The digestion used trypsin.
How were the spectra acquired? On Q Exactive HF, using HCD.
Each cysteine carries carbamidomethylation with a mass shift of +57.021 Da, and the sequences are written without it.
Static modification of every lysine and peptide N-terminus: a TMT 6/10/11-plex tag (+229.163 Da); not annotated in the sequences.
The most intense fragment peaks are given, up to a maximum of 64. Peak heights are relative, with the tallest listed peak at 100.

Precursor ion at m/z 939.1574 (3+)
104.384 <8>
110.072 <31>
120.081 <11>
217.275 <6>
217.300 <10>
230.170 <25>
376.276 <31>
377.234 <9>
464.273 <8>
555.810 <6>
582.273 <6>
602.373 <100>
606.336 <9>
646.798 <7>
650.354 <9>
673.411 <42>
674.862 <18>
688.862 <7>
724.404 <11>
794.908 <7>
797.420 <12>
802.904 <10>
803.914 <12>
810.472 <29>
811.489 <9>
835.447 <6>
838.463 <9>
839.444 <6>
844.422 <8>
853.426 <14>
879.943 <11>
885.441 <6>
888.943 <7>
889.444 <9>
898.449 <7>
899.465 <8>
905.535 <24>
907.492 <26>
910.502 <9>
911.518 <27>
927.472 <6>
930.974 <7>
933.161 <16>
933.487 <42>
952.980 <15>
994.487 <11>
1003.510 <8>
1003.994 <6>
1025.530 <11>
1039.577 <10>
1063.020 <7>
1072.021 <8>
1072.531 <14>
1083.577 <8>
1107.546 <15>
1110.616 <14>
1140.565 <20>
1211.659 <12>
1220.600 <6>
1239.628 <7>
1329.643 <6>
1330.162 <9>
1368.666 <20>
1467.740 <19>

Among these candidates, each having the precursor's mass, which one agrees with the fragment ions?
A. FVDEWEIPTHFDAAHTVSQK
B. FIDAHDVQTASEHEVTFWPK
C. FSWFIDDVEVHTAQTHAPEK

Choice C (FSWFIDDVEVHTAQTHAPEK). Matched b and y fragment ions: 3 for A, 3 for B and 31 for C.

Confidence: 0.99
Matched peaks: 602.373: y3, 673.411: y4, 933.487: precursor-NH3(3+), 110.072: H immonium, 376.276: y1, 810.472: y5, 911.518: y6, 230.170: intact tag, 1368.666: b9, 1140.565: b7, 1467.740: b10, 674.862: y10(2+), 933.161: precursor-H2O(3+), 1107.546: b17(2+), 952.980: b14(2+), 853.426: b12(2+), 1110.616: y8, 1072.531: b16(2+)+i, 797.420: b4, 1211.659: y9, 1025.530: b6, 879.943: b13-H2O(2+), 120.081: F immonium, 994.487: b15-H2O(2+), 724.404: y11(2+), 802.904: b11(2+), 1039.577: y7, 910.502: b5, 889.444: b13(2+)+i, 838.463: y13(2+), 377.234: b1, 650.354: b3, 606.336: y9(2+), 1072.021: b16(2+), 464.273: b2, 844.422: b12-H2O(2+), 1003.510: b15(2+), 1239.628: b8, 1063.020: b16-H2O(2+), 888.943: b13(2+), 1220.600: b19(2+), 555.810: y8(2+)